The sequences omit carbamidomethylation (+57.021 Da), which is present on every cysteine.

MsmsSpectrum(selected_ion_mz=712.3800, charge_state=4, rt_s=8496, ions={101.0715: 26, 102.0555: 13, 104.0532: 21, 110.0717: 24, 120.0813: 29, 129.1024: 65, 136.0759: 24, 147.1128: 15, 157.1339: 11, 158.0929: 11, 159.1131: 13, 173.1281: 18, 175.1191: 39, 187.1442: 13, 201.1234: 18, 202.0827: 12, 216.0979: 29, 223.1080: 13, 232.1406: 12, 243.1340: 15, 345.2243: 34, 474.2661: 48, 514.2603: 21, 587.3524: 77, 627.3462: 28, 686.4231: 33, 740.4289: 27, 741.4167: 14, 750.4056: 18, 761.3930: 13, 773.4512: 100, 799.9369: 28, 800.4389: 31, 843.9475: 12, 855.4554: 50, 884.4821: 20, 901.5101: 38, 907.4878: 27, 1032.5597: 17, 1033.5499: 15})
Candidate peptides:
- VREELIDKKTESAVSQMQSVIELGR as its M+1 isotope, favoured, 80%
- VREELIDKKTESAVSQ(deam)MQSVIELGR, outside chance, 10%
Protein match: Isoleucine--tRNA ligase, cytoplasmic (IARS1, P41252)
Protein's organism: Homo sapiens
Peak annotations, taking the likeliest candidate: 101.07: Q immonium, 102.06: E immonium, 104.05: M immonium, 158.09: y1-NH3, 175.12: y1, 216.10: internal SQ, 232.14: y2, 243.13: internal EL, 345.22: y3, 474.27: y4, 514.26: b4, 587.35: y5, 627.35: b5, 686.42: y6, 740.43: b6, 750.41: b13++, 773.45: y7, 799.94: b14++, 800.44: b14++ iso1, 855.46: b7, 884.48: y8-NH3, 901.51: y8, 907.49: b16++, 1032.56: y9

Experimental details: Organism: Homo sapiens. Sample details: material: primary fibroblasts; treatment: untreated control; extract: nuclear protein fraction; method: LC-MS/MS Q Exactive, data-dependent, label-free. Proteolysis: trypsin. MS/MS fragmentation: HCD.